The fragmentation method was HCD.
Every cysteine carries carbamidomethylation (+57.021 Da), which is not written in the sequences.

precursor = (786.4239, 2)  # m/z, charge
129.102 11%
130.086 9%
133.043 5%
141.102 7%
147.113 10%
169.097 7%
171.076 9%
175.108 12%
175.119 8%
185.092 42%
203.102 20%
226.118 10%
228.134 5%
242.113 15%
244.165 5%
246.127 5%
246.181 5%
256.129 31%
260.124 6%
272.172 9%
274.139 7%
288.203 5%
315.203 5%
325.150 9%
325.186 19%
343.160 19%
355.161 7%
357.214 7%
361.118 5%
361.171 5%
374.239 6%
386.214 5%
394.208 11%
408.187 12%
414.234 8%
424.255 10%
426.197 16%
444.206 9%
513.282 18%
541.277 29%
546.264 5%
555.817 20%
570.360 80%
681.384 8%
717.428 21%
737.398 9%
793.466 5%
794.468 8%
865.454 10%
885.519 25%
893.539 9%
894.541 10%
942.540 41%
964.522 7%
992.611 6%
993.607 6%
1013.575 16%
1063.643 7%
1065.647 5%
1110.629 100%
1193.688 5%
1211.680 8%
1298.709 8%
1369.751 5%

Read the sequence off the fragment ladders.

Neutral mass 1570.833 Da (precursor m/z 786.4239, 2+).

Reading the y ions from the C-terminus, with water plus a proton (19.018) as the start:
y1 147.113: +128.095 = K
y2 246.181: +99.068 = V
y3 374.239: +128.058 = Q
y5 570.360: +196.121 = maybe P + V; order not shown
y6 717.428: +147.068 = F
y8 885.519: +168.091 = maybe A + P; order not shown
y9 942.540: +57.021 = G
y10 1013.575: +71.035 = A
y11 1110.629: +97.054 = P
y12 1211.680: +101.051 = T
y13 1298.709: +87.029 = S
y14 1369.751: +71.042 = A
What is left from the last y ion to MH+: 202.09 = maybe A + M, or T + T; order not shown

From the N-terminus, the b series, with one proton (1.007) as its origin:
b2 203.102: +202.095 = maybe A + M, or T + T; order not shown
b3 274.139: +71.037 = A
b4 361.171: +87.032 = S

From these steps alone: [202.095 Da]ASTPAG[168.091 Da]F[196.121 Da]QVK.

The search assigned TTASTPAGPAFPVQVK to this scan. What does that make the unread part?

TT accounts for the 202.095 gap (calc. 202.095).
PA accounts for the 168.091 gap (calc. 168.090).
PV accounts for the 196.121 gap (calc. 196.121).
Whole peptide: calculated 1570.836 Da, measured 1570.833.

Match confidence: near certain
Assigned peaks:
y1-H2O: 129.10
y1-NH3: 130.09
int(PA-CO): 141.10
y1: 147.11
int(PA): 169.10
a2: 175.11
b2-H2O: 185.09
b2: 203.10
int(PAG): 226.12
int(VQ): 228.13
int(TAS-H2O): 242.11
y2: 246.18
b3-H2O: 256.13
int(TAS): 260.12
b3: 274.14
int(PVQ): 325.19
b4-H2O: 343.16
y3-NH3: 357.21
b4: 361.17
y3: 374.24
int(PAGPA): 394.21
int(PVQV): 424.26
b5-H2O: 444.21
int(PAGPAF): 541.28
y11 2+: 555.82
y5: 570.36
y6: 717.43
y8: 885.52
y9: 942.54
y10: 1013.58
y11: 1110.63
y12: 1211.68
y13: 1298.71
y14: 1369.75